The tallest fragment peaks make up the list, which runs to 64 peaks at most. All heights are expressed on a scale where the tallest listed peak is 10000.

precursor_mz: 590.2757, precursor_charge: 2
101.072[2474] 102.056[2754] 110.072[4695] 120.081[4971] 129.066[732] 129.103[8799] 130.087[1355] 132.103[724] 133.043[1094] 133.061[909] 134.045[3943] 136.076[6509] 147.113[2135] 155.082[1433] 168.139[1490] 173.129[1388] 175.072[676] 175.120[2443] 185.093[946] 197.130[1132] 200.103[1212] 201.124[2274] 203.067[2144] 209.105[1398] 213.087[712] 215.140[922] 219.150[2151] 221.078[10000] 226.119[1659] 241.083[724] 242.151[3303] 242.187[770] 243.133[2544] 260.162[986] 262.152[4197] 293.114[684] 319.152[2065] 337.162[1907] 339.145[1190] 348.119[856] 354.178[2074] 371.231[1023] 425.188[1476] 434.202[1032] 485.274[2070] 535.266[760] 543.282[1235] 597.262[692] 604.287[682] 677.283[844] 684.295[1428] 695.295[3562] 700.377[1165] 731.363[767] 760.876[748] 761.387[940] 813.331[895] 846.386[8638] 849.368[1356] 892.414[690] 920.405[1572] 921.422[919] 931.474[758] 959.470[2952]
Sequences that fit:
1) KLEGDSTDLSD | 99%
Elemental formula: C47H78N12O23; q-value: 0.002; Neutral mass: 1178.537 Da; Specificity: one end was not made by the enzyme
Assignments: 221.078 y2; 846.386 b8; 134.045 y1; 959.470 b9; 102.056 imm(E); 203.067 y2-H2O; 543.282 b5; 371.231 b3; 242.187 b2; 731.363 b7; 931.474 a9

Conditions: The biological source of the sample is Homo sapiens. Sample details: strain: SK-MEL-103; material: cells; treatment: bait: FLAG-S-NRAS Q61R; extract: tandem affinity purification (anti-FLAG then S-protein). The proteins underwent trypsin digestion. Fragmentation by HCD; spectra measured on Q Exactive.